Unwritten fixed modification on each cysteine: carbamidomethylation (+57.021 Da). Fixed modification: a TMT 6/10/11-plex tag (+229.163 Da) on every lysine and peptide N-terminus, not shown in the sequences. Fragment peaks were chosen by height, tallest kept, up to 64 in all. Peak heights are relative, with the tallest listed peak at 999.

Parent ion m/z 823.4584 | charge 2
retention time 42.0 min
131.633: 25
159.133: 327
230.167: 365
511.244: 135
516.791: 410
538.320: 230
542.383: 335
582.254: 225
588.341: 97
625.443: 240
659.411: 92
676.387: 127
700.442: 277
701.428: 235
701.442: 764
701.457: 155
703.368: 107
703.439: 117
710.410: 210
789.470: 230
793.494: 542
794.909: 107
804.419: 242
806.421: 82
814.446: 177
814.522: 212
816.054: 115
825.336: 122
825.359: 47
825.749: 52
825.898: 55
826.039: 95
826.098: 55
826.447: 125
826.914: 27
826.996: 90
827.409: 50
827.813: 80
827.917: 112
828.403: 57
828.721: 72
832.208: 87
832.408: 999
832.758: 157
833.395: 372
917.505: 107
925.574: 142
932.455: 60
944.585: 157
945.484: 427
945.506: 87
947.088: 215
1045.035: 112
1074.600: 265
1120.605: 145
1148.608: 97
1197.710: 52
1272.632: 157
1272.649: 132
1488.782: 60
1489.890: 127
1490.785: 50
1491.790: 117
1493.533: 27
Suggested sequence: GDLGMEIPVEK
Confidence in the match: 85%
Monoisotopic mass: 1644.9162 Da
Precursor mass error: -8.5 ppm
Intensity explained: 27%
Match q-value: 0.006
Observed mass: 1644.902 Da
Stretches of unproven order: G1-G4, P8-K11
Marked peaks: 701.442 (y4+), 703.368 (b5+), 814.446 (precursor-H2O++), 814.522 (y5+), 832.408 (b6+), 925.574 (y6-H2O+), 945.484 (b7+), 1074.600 (y7+)

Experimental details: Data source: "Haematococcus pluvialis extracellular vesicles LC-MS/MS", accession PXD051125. The sample: organism: Haematococcus pluvialis; material: extracellular vesicles from culture medium; treatment: high light (350 µmol/m2/s) and sodium acetate (45 mM) stress; extract: exosome protein extraction kit, tryptic peptides; method: TMT labelling, HPLC fractionation, LC-MS/MS. Proteins were cut into peptides with trypsin.